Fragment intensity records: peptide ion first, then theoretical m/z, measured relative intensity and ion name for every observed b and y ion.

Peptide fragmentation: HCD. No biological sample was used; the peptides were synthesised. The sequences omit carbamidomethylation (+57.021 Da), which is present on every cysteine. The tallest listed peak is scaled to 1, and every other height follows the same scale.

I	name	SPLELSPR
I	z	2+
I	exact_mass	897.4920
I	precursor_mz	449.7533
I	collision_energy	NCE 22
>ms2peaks
  175.1190   0.02 <y1>
  185.0921   0.36 <b2>
  272.1717   0.09 <y2>
  298.1761   0.27 <b3>
  357.7109   0.21 <y6^2>
  359.2037   0.40 <y3>
  406.2372   1.00 <y7^2>
  427.2187   0.38 <b4>
  472.2878   0.73 <y4>
  540.3028   0.14 <b5>
  601.3304   0.83 <y5>
  627.3348   0.03 <b6>
  714.4145   0.72 <y6>
  811.4672   0.02 <y7>
END

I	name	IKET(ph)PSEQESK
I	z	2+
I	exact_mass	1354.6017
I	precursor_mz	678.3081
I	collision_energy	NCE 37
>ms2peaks
  147.1128   0.09 <y1>
  234.1448   0.33 <y2>
  242.1863   0.23 <b2>
  363.1874   0.06 <y3>
  371.2289   0.12 <b3>
  402.6903   0.03 <y7^2>
  491.2460   0.14 <y4>
  552.2429   0.05 <b4>
  620.2886   0.12 <y5>
  621.7661   0.16 <y10^2>
  707.3206   0.12 <y6>
  804.3734   1.00 <y7>
  865.3703   0.03 <b7>
  1114.4299   0.03 <y9>
  1122.4714   0.03 <b9>
END

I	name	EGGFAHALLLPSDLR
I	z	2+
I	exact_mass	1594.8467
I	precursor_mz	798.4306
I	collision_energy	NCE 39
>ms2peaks
  175.1190   0.22 <y1>
  244.0928   0.05 <b3>
  288.2030   1.00 <y2>
  391.1612   0.02 <b4>
  403.2299   0.02 <y3>
  462.1983   0.02 <b5>
  567.8351   0.01 <y10^2>
  587.3148   0.24 <y5>
  599.2573   0.12 <b6>
  670.2944   0.16 <b7>
  700.3988   0.13 <y6>
  783.3784   0.08 <b8>
  813.4828   0.16 <y7>
  896.4625   0.04 <b9>
  926.5670   0.22 <y8>
  997.6041   0.29 <y9>
  1134.6630   0.09 <y10>
  1205.7001   0.03 <y11>
END

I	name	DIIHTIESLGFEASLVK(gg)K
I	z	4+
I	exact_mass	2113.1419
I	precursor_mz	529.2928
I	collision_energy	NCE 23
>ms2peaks
  229.1183   0.32 <b2>
  389.2507   0.24 <y2>
  411.7214   0.10 <b7^2>
  431.5785   0.10 <y11^3>
  455.2375   0.11 <b8^2>
  488.3191   0.47 <y3>
  511.7795   0.11 <b9^2>
  518.2953   0.35 <y8^2>
  540.2902   0.15 <b10^2>
  546.8060   1.00 <y9^2>
  580.3090   0.11 <b5>
  601.4032   0.33 <y4>
  603.3481   0.11 <y10^2>
  629.3509   0.65 <y16^3>
  646.8641   0.18 <y11^2>
  688.4352   0.41 <y5>
  711.3854   0.25 <y12^2>
  759.4723   0.38 <y6>
  822.4356   0.25 <b7>
  909.4677   0.51 <b8>
  1079.5731   0.14 <b10>
END

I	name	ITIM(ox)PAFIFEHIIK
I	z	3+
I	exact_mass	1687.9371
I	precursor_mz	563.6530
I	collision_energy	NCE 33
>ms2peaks
  147.1128   0.21 <y1>
  187.1441   1.00 <y3^2>
  215.1390   0.67 <b2>
  255.6736   0.03 <y4^2>
  260.1969   0.19 <y2>
  328.2231   0.07 <b3>
  373.2809   0.11 <y3>
  393.7291   0.13 <y6^2>
  450.2711   0.07 <y7^2>
  475.2585   0.37 <b4>
  510.3398   0.29 <y4>
  523.8053   0.08 <y8^2>
  559.3239   0.08 <y9^2>
  572.3112   0.06 <b5>
  607.8502   0.79 <y10^2>
  639.3824   0.24 <y5>
  643.3484   0.12 <b6>
  658.8390   0.01 <b11^2>
  681.3679   0.40 <y11^2>
  737.9100   0.02 <y12^2>
  786.4509   0.69 <y6>
  788.4338   0.08 <y13^2>
  790.4167   0.09 <b7>
  899.5349   0.30 <y7>
  903.5009   0.01 <b8>
  1046.6033   0.35 <y8>
  1117.6405   0.12 <y9>
  1214.6932   0.72 <y10>
  1361.7286   0.03 <y11>
END

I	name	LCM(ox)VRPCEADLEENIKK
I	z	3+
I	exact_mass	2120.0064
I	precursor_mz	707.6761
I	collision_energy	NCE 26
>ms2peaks
  147.1128   0.13 <y1>
  274.1220   0.43 <b2>
  275.2078   0.10 <y2>
  338.6671   0.07 <b5^2>
  380.7136   0.02 <y6^2>
  421.1574   0.07 <b3>
  437.2556   0.10 <y7^2>
  467.2088   0.04 <b7^2>
  494.7691   0.04 <y8^2>
  502.3347   0.06 <y4>
  520.2258   0.04 <b4>
  530.2877   0.05 <y9^2>
  531.7301   0.10 <b8^2>
  567.2487   0.07 <b9^2>
  624.7621   0.22 <b10^2>
  631.3774   0.14 <y5>
  674.8243   0.02 <y11^2>
  681.3041   0.07 <b11^2>
  723.3506   0.18 <y12^2>
  745.8254   0.05 <b12^2>
  760.4199   0.19 <y6>
  801.4012   0.24 <y13^2>
  810.3467   0.06 <b13^2>
  850.9354   0.29 <y14^2>
  867.3682   0.07 <b14^2>
  873.5040   0.14 <y7>
  923.9102   0.06 <b15^2>
  924.4531   1.00 <y15^2>
  933.4103   0.02 <b7>
  987.9577   0.02 <b16^2>
  988.5309   0.16 <y8>
  1004.4684   0.41 <y16^2>
  1059.5681   0.07 <y9>
  1062.4529   0.03 <b8>
  1188.6107   0.02 <y10>
  1248.5170   0.07 <b10>
  1445.6941   0.04 <y12>
END

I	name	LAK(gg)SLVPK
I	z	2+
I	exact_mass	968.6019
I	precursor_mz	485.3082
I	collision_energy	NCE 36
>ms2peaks
  147.1128   0.19 <y1>
  185.1284   0.08 <b2>
  244.1656   1.00 <y2>
  343.2340   0.08 <y3>
  393.2476   0.01 <y6^2>
  427.2664   0.13 <b3>
  428.7662   0.01 <y7^2>
  456.3181   0.03 <y4>
  514.2984   0.07 <b4>
  543.3501   0.14 <y5>
  627.3824   0.07 <b5>
  726.4509   0.05 <b6>
  785.4880   0.09 <y6>
  856.5251   0.08 <y7>
END

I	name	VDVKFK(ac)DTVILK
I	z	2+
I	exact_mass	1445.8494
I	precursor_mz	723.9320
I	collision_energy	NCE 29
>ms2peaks
  147.1128   0.32 <y1>
  215.1026   0.15 <b2>
  260.1969   0.46 <y2>
  314.1711   0.08 <b3>
  373.2809   0.17 <y3>
  442.2660   0.05 <b4>
  472.3493   0.04 <y4>
  488.2609   0.06 <b8^2>
  503.3026   0.02 <y8^2>
  537.7951   0.03 <b9^2>
  567.3501   0.40 <y9^2>
  573.3970   0.18 <y5>
  589.3344   0.10 <b5>
  594.3372   0.02 <b10^2>
  616.8843   1.00 <y10^2>
  674.3978   0.14 <y11^2>
  688.4240   0.12 <y6>
  759.4399   0.07 <b6>
  858.5295   0.21 <y7>
  874.4669   0.14 <b7>
  975.5146   0.09 <b8>
  1005.5979   0.59 <y8>
  1074.5830   0.20 <b9>
  1133.6929   0.12 <y9>
  1187.6670   0.14 <b10>
  1300.7511   0.03 <b11>
END

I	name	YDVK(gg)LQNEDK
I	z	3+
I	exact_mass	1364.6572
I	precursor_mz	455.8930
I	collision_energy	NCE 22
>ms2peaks
  147.1128   0.08 <y1>
  262.1397   0.18 <y2>
  279.0975   0.57 <b2>
  310.6556   0.18 <b4^2>
  317.1456   0.07 <y5^2>
  367.1976   0.15 <b5^2>
  373.6876   0.11 <y6^2>
  378.1660   0.12 <b3>
  391.1823   0.09 <y3>
  431.2269   0.19 <b6^2>
  494.7565   0.50 <y7^2>
  505.2253   0.84 <y4>
  544.2908   1.00 <y8^2>
  601.8042   0.64 <y9^2>
  620.3038   0.27 <b4>
  633.2839   0.57 <y5>
  733.3879   0.15 <b5>
  746.3679   0.40 <y6>
  861.4465   0.04 <b6>
  988.5058   0.05 <y7>
END

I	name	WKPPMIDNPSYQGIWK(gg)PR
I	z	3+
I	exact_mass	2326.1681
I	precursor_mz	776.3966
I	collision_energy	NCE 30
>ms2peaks
  175.1190   0.03 <y1>
  272.1717   0.24 <y2>
  315.1815   0.16 <b2>
  350.6981   0.07 <y4^2>
  407.2401   0.02 <y5^2>
  491.7444   0.02 <b8^2>
  499.7802   0.03 <y7^2>
  514.3096   0.18 <y3>
  673.3542   0.06 <y10^2>
  700.3889   0.61 <y4>
  729.3477   0.01 <b12^2>
  753.4116   0.02 <b6>
  813.4730   0.12 <y5>
  868.4386   0.02 <b7>
  870.4944   0.60 <y6>
  958.4778   0.07 <y15^2>
  982.4815   0.12 <b8>
  998.5530   0.36 <y7>
  1007.0042   1.00 <y16^2>
  1161.6163   0.14 <y8>
  1166.5663   0.05 <b10>
  1248.6484   0.04 <y9>
  1329.6296   0.02 <b11>
  1345.7012   0.07 <y10>
  1459.7440   0.04 <y11>
END

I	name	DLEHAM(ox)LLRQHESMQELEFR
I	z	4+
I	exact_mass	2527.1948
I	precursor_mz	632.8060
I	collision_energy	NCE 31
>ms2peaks
  175.1190   0.13 <y1>
  226.1186   0.22 <y3^2>
  229.1183   0.22 <b2>
  282.6606   0.10 <y4^2>
  322.1874   0.56 <y2>
  451.2299   0.49 <y3>
  454.2312   0.04 <b11^3>
  495.2198   0.04 <b4>
  497.2454   0.37 <b12^3>
  520.2475   0.45 <y8^2>
  526.2560   0.56 <b13^3>
  564.3140   0.74 <y4>
  569.9362   0.04 <b14^3>
  612.3137   0.14 <b10^2>
  612.6224   0.26 <b15^3>
  655.6366   0.17 <b16^3>
  678.6680   0.05 <y16^3>
  680.8431   0.18 <b11^2>
  693.3566   1.00 <y5>
  724.3543   0.22 <y17^3>
  745.3644   0.33 <b12^2>
  767.3685   0.14 <y18^3>
  788.8805   0.46 <b13^2>
  821.4152   0.64 <y6>
  826.3763   0.05 <b7>
  854.4007   0.12 <b14^2>
  918.4300   0.11 <b15^2>
  952.4557   0.24 <y7>
  982.9513   0.10 <b16^2>
  1039.4877   0.21 <y8>
END

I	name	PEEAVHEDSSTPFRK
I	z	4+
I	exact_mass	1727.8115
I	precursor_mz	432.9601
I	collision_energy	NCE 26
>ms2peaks
  147.1128   0.01 <y1>
  227.1026   0.10 <b2>
  274.1712   0.59 <y4^2>
  303.2139   0.03 <y2>
  324.6950   0.03 <y5^2>
  332.1585   0.07 <b6^2>
  356.1452   0.05 <b3>
  396.6798   0.05 <b7^2>
  401.8633   0.03 <y10^3>
  411.7271   0.02 <y7^2>
  427.1823   0.08 <b4>
  450.2823   0.19 <y3>
  454.1932   0.16 <b8^2>
  469.2405   0.03 <y8^2>
  497.7093   0.25 <b9^2>
  501.5793   0.04 <y13^3>
  526.2507   0.06 <b5>
  528.2426   0.03 <b14^3>
  533.7618   0.07 <y9^2>
  541.2253   0.15 <b10^2>
  544.5935   0.03 <y14^3>
  547.3351   1.00 <y4>
  591.7491   0.01 <b11^2>
  602.2913   0.05 <y10^2>
  648.3828   0.03 <y5>
  651.8255   0.01 <y11^2>
  663.3097   0.03 <b6>
  687.3441   0.02 <y12^2>
  735.4148   0.01 <y6>
  994.4113   0.02 <b9>
  1081.4432   0.01 <b10>
END

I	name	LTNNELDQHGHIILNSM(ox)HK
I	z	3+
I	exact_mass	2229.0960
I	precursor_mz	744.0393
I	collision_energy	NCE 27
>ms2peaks
  215.1390   0.10 <b2>
  572.2675   0.10 <b5>
  630.2918   0.06 <b11^2>
  632.2820   0.03 <y5>
  651.8404   0.06 <y11^2>
  686.8339   0.06 <b12^2>
  715.8697   0.03 <y12^2>
  743.3759   1.00 <b13^2>
  745.3661   0.06 <y6>
  773.3832   0.13 <y13^2>
  829.9252   0.23 <y14^2>
  858.4502   0.06 <y7>
  894.4465   0.10 <y15^2>
  951.4680   0.13 <y16^2>
  971.5342   0.03 <y8>
  1008.4894   0.35 <y17^2>
  1059.0133   0.10 <y18^2>
  1065.4960   0.06 <b9>
END